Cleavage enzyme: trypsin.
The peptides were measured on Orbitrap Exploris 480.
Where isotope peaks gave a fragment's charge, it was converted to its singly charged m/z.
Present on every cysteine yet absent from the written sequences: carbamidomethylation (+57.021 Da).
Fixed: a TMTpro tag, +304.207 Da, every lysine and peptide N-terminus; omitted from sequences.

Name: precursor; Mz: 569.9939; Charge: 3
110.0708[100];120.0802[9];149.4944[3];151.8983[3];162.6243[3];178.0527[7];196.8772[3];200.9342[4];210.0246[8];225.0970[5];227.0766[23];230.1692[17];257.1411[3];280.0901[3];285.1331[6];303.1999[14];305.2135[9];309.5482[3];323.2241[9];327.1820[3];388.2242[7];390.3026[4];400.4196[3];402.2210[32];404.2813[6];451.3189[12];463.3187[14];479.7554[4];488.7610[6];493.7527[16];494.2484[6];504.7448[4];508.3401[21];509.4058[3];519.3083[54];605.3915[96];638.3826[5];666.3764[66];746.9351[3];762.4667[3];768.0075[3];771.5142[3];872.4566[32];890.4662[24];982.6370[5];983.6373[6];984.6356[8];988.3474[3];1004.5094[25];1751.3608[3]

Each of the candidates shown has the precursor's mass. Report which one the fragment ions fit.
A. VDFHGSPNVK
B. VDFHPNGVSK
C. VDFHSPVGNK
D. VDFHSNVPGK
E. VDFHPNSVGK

Select D (VDFHSNVPGK).

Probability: 99%
Ions assigned:
  451.3189 y1
  508.3401 y2
  605.3915 y3
  303.1999 y3++
  404.2813 b1
  519.3083 b2
  666.3764 b3
  402.2210 b4++
  890.4662 b5
  1004.5094 b6
  872.4566 b5-H2O
  493.7527 b6-H2O++
  494.2484 b6-NH3++
  638.3826 a3
  225.0970 int HS
  257.1411 int FH-CO
  285.1331 int FH
  110.0708 H immonium
  120.0802 F immonium
  305.2135 tag ion